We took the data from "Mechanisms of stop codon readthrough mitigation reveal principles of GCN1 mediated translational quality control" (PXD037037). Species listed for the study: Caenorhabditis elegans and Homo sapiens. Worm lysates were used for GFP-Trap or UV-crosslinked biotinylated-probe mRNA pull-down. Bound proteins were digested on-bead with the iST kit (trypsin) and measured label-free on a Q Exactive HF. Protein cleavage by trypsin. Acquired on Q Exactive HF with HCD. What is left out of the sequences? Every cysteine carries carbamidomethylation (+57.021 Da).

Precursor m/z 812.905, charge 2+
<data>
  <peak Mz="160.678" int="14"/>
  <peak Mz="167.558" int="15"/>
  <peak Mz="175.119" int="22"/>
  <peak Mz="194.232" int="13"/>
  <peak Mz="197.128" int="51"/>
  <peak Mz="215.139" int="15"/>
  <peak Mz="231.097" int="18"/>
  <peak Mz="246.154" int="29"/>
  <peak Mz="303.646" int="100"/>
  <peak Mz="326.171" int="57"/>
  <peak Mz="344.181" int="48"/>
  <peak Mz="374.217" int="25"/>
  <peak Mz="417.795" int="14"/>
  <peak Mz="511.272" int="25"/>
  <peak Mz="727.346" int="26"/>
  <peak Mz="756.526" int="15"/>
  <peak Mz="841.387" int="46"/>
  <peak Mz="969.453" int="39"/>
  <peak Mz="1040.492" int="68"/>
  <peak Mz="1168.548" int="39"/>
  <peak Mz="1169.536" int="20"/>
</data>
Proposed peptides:
* ITELQAQNSEHQAR (0.99)
Mods: none; Elemental formula: C66H109N23O25; Calculated mass: 1623.7965 Da; Backbone bonds with an ion: 11 of 13; Source protein: Progesterone-induced-blocking factor 1 (PIBF1, Q8WXW3); Residues: 513-526; Protein's organism: Homo sapiens; Observed mass: 1623.795 Da; Order taken from the database: I1-T2, S9-E10
Assigned peaks:
175.119: y1
197.128: b2-H2O
215.139: b2
231.097: internal TE
246.154: y2
326.171: b3-H2O
344.181: b3
374.217: y3
511.272: y4
727.346: y6
841.387: y7
969.453: y8
1040.492: y9
1168.548: y10